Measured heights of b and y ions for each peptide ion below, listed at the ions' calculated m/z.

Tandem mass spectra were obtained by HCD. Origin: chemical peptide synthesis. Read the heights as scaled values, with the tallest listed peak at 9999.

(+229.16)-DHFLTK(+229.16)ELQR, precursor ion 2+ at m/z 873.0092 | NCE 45
[
1400.821   1300 <y9>,
1263.762   500 <y8>,
1200.714   300 <b6>,
1116.694   800 <y7>,
1003.610   500 <y6>,
902.562   400 <y5>,
843.456   600 <b5>,
742.409   1700 <b4>,
700.914   300 <y9^2+>,
665.382   300 <b7^2+>,
629.324   3899 <b3>,
545.304   600 <y4>,
482.256   5297 <b2>,
416.262   1999 <y3>,
345.197   9999 <b1>,
303.178   600 <y2>,
175.119   4199 <y1>
]

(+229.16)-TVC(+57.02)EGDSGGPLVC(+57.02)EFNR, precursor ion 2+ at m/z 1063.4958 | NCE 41
[
1407.632   600 <y13>,
1235.584   3200 <y11>,
1148.552   600 <y10>,
1092.483   3701 <b9>,
1091.530   800 <y9>,
1035.461   1500 <b8>,
1034.509   1000 <y8>,
978.440   800 <b7>,
891.408   3300 <b6>,
824.372   800 <y6>,
776.381   600 <b5>,
725.304   1400 <y5>,
719.360   1899 <b4>,
590.317   3300 <b3>,
565.273   1300 <y4>,
436.230   3501 <y3>,
430.286   5000 <b2>,
331.218   9999 <b1>,
289.162   1200 <y2>,
175.119   5600 <y1>
]

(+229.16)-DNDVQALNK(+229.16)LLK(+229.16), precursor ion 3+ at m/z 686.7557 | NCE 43
[
1257.866   300 <y7>,
1186.829   200 <y6>,
1099.558   600 <b8>,
1073.745   500 <y5>,
985.515   800 <b7>,
959.702   200 <y4>,
872.431   1800 <b6>,
857.535   200 <y11^2+>,
841.996   300 <b11^2+>,
801.394   2800 <b5>,
785.454   500 <b10^2+>,
743.000   600 <y9^2+>,
728.912   1200 <b9^2+>,
693.466   300 <y8^2+>,
673.335   2400 <b4>,
629.437   500 <y7^2+>,
602.444   1899 <y3>,
593.918   500 <y6^2+>,
574.267   9999 <b3>,
537.376   700 <y5^2+>,
489.360   3300 <y2>,
480.355   500 <y4^2+>,
459.240   1200 <b2>,
376.276   5600 <y1>,
345.197   3300 <b1>
]

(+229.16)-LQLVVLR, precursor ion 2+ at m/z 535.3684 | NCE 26
[
895.618   7699 <b6>,
782.534   8998 <b5>,
727.482   4499 <y6>,
683.465   5497 <b4>,
599.424   1200 <y5>,
584.397   1800 <b3>,
486.340   600 <y4>,
471.313   1500 <b2>,
387.271   700 <y3>,
343.254   3501 <b1>,
288.203   400 <y2>,
175.119   9999 <y1>
]

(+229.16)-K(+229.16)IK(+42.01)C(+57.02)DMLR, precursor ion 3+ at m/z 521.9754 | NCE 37
[
977.491   600 <y7>,
864.407   600 <y6>,
695.404   1100 <b7^2+>,
694.301   700 <y5>,
638.862   2700 <b6^2+>,
587.428   200 <b1>,
573.341   9999 <b5^2+>,
534.270   300 <y4>,
515.828   300 <b4^2+>,
435.812   1400 <b3^2+>,
419.243   3200 <y3>,
350.760   500 <b2^2+>,
294.218   800 <b1^2+>,
288.203   200 <y2>,
175.119   3100 <y1>
]

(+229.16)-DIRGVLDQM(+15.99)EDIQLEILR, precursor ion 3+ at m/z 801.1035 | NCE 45
[
1128.626   1000 <y9>,
1126.642   400 <b8>,
999.583   1899 <y8>,
998.583   1500 <b7>,
884.556   4099 <y7>,
883.556   300 <b6>,
879.948   200 <b13^2+>,
815.919   100 <b12^2+>,
771.472   1800 <y6>,
770.472   400 <b5>,
759.877   700 <y12^2+>,
759.377   1200 <b11^2+>,
701.864   100 <b10^2+>,
671.404   300 <b4>,
643.414   1400 <y5>,
637.342   200 <b9^2+>,
614.382   300 <b3>,
563.825   1700 <b8^2+>,
530.330   1000 <y4>,
500.295   3701 <y8^2+>,
499.795   9999 <b7^2+>,
458.281   1100 <b2>,
442.782   300 <y7^2+>,
442.282   900 <b6^2+>,
401.287   2099 <y3>,
386.240   200 <y6^2+>,
385.740   700 <b5^2+>,
345.197   4699 <b1>,
336.206   900 <b4^2+>,
322.211   300 <y5^2+>,
307.695   1100 <b3^2+>,
288.203   1100 <y2>,
175.119   5497 <y1>
]

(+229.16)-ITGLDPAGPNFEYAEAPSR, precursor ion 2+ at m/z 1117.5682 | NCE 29
[
1891.882   700 <y18>,
1875.933   200 <b16>,
1804.896   300 <b15>,
1790.834   400 <y17>,
1733.813   100 <y16>,
1675.853   100 <b14>,
1620.729   700 <y15>,
1604.816   100 <b13>,
1505.702   9999 <y14>,
1441.752   400 <b12>,
1408.649   300 <y13>,
1337.612   900 <y12>,
1280.591   700 <y11>,
1165.641   100 <b10>,
1069.495   200 <y9>,
954.546   600 <b8>,
922.427   200 <y8>,
897.524   600 <b7>,
826.487   100 <b6>,
793.384   700 <y7>,
753.355   200 <y14^2+>,
729.434   9799 <b5>,
630.321   200 <y6>,
614.407   1100 <b4>,
559.283   100 <y5>,
501.323   700 <b3>,
444.302   700 <b2>,
430.241   1400 <y4>,
359.204   500 <y3>,
343.254   1700 <b1>,
175.119   200 <y1>
]

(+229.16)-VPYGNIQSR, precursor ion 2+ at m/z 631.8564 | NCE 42
[
1001.562   200 <b7>,
934.474   9599 <y8>,
873.503   400 <b6>,
837.421   1600 <y7>,
760.419   3100 <b5>,
674.358   3701 <y6>,
646.376   1200 <b4>,
617.337   500 <y5>,
589.355   900 <b3>,
503.294   700 <y4>,
426.291   300 <b2>,
390.210   1000 <y3>,
329.239   9999 <b1>,
262.151   1200 <y2>,
175.119   3401 <y1>
]

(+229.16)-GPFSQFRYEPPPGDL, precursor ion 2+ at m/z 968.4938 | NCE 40
[
1649.796   500 <y14>,
1438.732   200 <b10>,
1405.675   400 <y12>,
1341.679   1400 <b9>,
1318.643   200 <y11>,
1212.636   400 <b8>,
1190.584   200 <y10>,
1049.573   800 <b7>,
902.946   800 <b14^2+>,
893.472   1700 <b6>,
845.433   300 <b13^2+>,
816.922   200 <b12^2+>,
768.396   1100 <b11^2+>,
746.403   4199 <b5>,
719.869   3300 <b10^2+>,
671.343   3501 <b9^2+>,
618.345   2199 <b4>,
606.822   800 <b8^2+>,
595.309   3899 <y6>,
531.313   2199 <b3>,
525.290   3401 <b7^2+>,
498.256   9999 <y5>,
401.203   3601 <y4>,
384.244   400 <b2>,
287.192   3501 <b1>,
247.129   300 <y2>,
132.102   300 <y1>
]

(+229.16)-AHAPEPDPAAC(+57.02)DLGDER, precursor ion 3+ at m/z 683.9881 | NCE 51
[
1103.479   200 <y10>,
1006.426   100 <y9>,
935.389   200 <y8>,
864.352   100 <y7>,
735.399   300 <b5>,
704.321   200 <y6>,
606.356   100 <b4>,
589.294   1300 <y5>,
509.303   4699 <b3>,
476.210   400 <y4>,
474.243   100 <b7^2+>,
438.266   9999 <b2>,
419.188   100 <y3>,
368.203   400 <b5^2+>,
304.162   7402 <y2>,
303.682   300 <b4^2+>,
301.207   8500 <b1>,
255.155   800 <b3^2+>,
219.637   2400 <b2^2+>,
175.119   3501 <y1>
]

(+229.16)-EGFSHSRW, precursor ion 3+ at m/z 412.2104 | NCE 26
[
876.411   300 <y7>,
819.390   100 <y6>,
672.321   2500 <y5>,
650.335   7001 <b4>,
585.289   5800 <y4>,
563.303   8100 <b3>,
515.767   800 <b7^2+>,
448.230   9999 <y3>,
438.709   500 <y7^2+>,
437.716   200 <b6^2+>,
416.234   7499 <b2>,
410.198   200 <y6^2+>,
394.200   800 <b5^2+>,
361.198   600 <y2>,
359.213   1000 <b1>,
336.664   2099 <y5^2+>,
293.148   4299 <y4^2+>,
205.097   300 <y1>
]